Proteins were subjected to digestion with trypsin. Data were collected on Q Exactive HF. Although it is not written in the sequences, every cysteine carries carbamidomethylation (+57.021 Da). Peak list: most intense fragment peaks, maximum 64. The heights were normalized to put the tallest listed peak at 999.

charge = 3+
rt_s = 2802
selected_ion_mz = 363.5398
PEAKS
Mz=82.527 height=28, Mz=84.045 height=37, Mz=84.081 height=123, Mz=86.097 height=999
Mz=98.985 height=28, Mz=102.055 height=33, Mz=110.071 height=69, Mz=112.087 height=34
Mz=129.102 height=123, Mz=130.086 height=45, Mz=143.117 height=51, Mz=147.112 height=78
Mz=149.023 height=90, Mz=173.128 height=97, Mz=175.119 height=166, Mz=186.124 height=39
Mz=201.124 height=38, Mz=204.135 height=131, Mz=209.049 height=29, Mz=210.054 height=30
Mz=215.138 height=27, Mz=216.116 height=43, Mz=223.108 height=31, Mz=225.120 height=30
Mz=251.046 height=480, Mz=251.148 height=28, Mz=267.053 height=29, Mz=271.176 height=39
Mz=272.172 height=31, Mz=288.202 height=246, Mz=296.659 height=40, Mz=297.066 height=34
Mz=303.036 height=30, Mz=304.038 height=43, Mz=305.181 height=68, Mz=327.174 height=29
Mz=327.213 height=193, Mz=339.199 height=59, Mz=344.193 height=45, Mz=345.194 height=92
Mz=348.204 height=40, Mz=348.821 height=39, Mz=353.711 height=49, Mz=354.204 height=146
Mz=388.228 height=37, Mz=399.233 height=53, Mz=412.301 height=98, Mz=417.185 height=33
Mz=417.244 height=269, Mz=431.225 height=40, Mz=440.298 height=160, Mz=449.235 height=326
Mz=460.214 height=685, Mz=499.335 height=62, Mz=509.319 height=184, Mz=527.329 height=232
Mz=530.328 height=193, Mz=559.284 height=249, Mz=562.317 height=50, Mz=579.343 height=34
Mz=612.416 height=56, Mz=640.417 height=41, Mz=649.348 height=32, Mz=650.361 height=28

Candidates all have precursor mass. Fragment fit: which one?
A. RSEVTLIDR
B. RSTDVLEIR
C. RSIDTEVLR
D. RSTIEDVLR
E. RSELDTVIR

B fits best. b and y ions matched in the spectrum: 1 for A, 6 for B, 2 for C, 3 for D and 2 for E.

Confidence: confident
Assignments: imm L/I = 86.10; b4 = 460.21; b8-NH3++ = 449.24; y3 = 417.24; b5 = 559.28; y2 = 288.20; y4 = 530.33; y1 = 175.12; y3-H2O = 399.23; y2-NH3 = 271.18; imm E-H2O = 84.05; imm R-NH3 = 112.09; imm E = 102.06; b3-H2O = 327.17
Looks chimeric with: RLGISLSGTGK, 3+, precursor 363.55. Ions: y1 = 147.11; y2 = 204.14; y3 = 305.18; b3 = 327.21; b4 = 440.30; b5 = 527.33; y6 = 562.32; b6 = 640.42; y7 = 649.35